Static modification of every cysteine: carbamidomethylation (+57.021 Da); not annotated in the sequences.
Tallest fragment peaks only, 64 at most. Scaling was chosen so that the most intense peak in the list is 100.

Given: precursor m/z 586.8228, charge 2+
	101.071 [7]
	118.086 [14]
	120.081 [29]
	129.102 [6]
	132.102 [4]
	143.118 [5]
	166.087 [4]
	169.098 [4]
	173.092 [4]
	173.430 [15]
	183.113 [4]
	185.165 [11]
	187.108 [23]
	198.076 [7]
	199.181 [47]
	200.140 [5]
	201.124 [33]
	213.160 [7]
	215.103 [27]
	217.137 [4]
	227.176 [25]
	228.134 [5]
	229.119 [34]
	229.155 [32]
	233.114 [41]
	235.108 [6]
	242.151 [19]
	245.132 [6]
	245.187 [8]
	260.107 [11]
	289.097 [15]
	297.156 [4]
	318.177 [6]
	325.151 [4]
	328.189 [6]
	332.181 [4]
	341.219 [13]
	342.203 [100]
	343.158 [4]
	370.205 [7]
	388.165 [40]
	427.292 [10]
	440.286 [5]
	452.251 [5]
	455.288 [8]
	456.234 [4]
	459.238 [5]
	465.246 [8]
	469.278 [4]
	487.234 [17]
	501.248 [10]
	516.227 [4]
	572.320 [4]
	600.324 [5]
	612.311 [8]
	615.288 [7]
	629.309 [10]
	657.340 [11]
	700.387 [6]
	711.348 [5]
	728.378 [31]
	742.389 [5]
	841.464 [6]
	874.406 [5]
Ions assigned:
  118.086 y1 +V
  233.114 y2 +D
  332.181 y3 +V
  260.107 b2 +VC
  388.165 b3 +Q
  487.234 b4 +V
  600.324 b5 +I
  657.340 b6 +G
  728.378 b7 +A
  841.464 b8 +I
  215.103 y2-H2O
  711.348 b7-NH3
  459.238 a4
  572.320 a5
  700.387 a7
  242.151 int IGA
  328.189 int IVD
  341.219 int QVI
  501.248 int CQVI
  101.071 immonium Q
What it could be:
1. VCQVIGAIVDV - secure
Calculated mass: 1171.6271 Da | Share of listed intensity explained: 34% | Bonds covered: 9 of 10 | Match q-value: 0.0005 | Precursor neutral mass: 1171.631 Da | Cleavage: one end was not made by the enzyme | Order not shown by the fragments: V1-C2

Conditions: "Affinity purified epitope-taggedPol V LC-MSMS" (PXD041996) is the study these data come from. Species: Arabidopsis thaliana. Conditions of this sample: strain: T87 cell line; material: cultured cells; genotype: stably expressing 3xFLAG-10xHis-NRPE1 and GFP; extract: anti-FLAG affinity purified Pol V complex; medium: JPL3 medium. Cleaved with trypsin. The instrument was Q Exactive, and the fragmentation method was HCD.